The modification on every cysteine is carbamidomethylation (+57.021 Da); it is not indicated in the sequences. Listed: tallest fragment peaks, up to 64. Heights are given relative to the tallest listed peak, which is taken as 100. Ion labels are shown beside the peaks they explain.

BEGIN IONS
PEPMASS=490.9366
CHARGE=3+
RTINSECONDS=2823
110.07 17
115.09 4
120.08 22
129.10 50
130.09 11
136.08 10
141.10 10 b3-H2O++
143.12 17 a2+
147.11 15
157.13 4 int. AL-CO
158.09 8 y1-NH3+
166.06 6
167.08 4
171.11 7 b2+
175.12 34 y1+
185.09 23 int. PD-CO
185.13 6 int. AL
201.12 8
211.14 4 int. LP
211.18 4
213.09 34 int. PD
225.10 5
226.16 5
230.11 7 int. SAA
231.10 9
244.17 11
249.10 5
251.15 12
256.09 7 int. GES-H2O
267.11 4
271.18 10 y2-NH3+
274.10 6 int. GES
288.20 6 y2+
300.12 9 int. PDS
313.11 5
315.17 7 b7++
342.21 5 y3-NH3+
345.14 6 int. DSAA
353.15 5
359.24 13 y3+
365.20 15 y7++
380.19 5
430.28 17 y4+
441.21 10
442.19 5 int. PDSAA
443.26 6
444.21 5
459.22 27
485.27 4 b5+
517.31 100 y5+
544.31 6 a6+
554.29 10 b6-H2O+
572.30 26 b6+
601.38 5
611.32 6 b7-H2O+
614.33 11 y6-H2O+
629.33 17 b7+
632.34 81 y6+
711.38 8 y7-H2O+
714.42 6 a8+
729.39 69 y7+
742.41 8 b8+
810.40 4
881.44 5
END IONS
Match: GIKGESGLPDSAALR (confidence 99%)
Formula: C62H107N19O22; Calculated monoisotopic mass: 1469.7838 Da; Share of listed intensity explained: 69%; Bonds covered: 11 of 14; Protein: Pulmonary surfactant-associated protein D (Sftpd, P50404); Location: 213-227; Protein's organism: Mus musculus

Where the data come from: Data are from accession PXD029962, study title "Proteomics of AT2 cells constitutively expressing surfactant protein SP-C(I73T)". The sample is from Mus musculus. Experimental condition: strain: C57BL/6J; material: isolated lung alveolar type 2 cells; genotype: wild type (WT/CreERT). Cleaved with trypsin. Tandem mass spectra were obtained on Q Exactive HF by means of HCD fragmentation.